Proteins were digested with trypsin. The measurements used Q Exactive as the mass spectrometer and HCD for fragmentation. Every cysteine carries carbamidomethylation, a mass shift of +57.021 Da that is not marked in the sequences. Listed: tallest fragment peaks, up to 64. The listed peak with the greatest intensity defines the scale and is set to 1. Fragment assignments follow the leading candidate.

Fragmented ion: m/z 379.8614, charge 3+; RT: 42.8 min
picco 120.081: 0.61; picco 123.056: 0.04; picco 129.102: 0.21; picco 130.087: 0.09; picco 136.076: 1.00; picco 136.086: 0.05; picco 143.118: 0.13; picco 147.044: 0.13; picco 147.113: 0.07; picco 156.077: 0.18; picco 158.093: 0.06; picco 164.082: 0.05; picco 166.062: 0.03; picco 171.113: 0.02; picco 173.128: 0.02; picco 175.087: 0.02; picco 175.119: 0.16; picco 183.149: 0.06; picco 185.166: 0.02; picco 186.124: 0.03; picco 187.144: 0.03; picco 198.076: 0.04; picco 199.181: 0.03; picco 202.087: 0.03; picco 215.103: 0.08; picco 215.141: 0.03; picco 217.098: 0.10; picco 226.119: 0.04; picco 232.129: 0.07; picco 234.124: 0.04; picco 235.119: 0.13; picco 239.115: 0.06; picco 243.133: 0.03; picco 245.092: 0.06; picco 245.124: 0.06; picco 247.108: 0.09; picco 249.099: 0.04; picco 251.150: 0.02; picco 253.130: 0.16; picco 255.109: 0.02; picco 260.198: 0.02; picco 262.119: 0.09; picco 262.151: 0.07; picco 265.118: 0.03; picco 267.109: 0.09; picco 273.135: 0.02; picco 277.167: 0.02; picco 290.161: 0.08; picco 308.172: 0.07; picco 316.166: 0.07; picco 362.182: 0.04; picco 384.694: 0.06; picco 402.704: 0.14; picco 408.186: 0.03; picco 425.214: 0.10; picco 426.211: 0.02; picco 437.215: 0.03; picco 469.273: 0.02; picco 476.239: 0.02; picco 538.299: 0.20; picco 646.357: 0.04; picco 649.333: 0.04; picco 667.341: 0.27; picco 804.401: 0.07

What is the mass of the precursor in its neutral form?
Neutral mass: 1136.562 Da; formula: (m/z − 1.00728) × 3.

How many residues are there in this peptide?
9 residues long.

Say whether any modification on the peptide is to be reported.
No, none.

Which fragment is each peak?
[(175.119, "y1"), (262.151, "y2"), (425.214, "y3"), (538.299, "y4"), (667.341, "y5"), (804.401, "y6"), (402.704, "y6(2+)"), (158.093, "y1-NH3"), (245.124, "y2-NH3"), (408.186, "y3-NH3"), (649.333, "y5-H2O"), (316.166, "b3-H2O"), (308.172, "internal GIH"), (437.215, "internal GIHE"), (136.076, "imm(Y)")]

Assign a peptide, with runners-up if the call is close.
{"YGIHELYSR": 0.99}

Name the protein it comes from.
DHH superfamily protein (TDE_2122, Q73KU5), residues 183 to 191.